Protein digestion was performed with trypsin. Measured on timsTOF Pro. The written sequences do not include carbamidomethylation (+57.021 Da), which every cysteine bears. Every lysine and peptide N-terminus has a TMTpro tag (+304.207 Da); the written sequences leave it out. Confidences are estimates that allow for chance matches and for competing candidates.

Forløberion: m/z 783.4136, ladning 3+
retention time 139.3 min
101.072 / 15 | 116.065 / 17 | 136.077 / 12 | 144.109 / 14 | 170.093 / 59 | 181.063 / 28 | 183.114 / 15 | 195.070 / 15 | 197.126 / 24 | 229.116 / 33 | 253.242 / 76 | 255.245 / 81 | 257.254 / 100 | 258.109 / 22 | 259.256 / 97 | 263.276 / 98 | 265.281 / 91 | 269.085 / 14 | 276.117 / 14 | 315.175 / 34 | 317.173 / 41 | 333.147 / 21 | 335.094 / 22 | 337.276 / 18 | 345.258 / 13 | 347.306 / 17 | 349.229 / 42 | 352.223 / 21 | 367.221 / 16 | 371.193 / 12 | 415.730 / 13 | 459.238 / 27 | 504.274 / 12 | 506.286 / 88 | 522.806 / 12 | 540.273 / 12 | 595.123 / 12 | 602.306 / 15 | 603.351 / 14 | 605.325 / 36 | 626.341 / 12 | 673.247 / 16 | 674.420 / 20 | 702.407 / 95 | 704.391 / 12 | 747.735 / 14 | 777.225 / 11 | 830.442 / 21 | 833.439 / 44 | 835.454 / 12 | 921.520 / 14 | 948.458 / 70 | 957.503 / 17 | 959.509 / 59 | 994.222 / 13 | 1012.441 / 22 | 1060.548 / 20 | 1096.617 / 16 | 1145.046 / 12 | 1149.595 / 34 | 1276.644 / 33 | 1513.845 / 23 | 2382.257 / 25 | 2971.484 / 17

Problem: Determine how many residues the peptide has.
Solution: It contains 18 residues.

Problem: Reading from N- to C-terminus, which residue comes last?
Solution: Arginine, symbol R.

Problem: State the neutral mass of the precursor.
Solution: M = (m/z − 1.00728) × 3 = 2347.219 Da.

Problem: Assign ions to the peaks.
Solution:
- 504.27: y4
- 605.33: y5
- 704.39: y6
- 833.44: y7
- 948.46: y8
- 1276.64: y11
- 506.29: b2
- 603.35: b3
- 702.41: b4
- 959.51: b6
- 371.19: internal QEI
- 101.07: immonium Q

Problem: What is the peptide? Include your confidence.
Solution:
- SNPVQEIQSIDEVTTLDR: near certain, 99%

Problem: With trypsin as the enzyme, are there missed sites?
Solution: Missed sites: 0.

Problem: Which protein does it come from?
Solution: Endoplasmic reticulum resident protein 44 (Erp44, A0A8C2MU28), residues 141 to 158.

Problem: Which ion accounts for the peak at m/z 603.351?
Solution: The ion b3 gives the peak at m/z 603.351; it corresponds to the first 3 residues (SNP), charge 1+.

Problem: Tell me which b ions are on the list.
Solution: b2, b3, b4 and b6.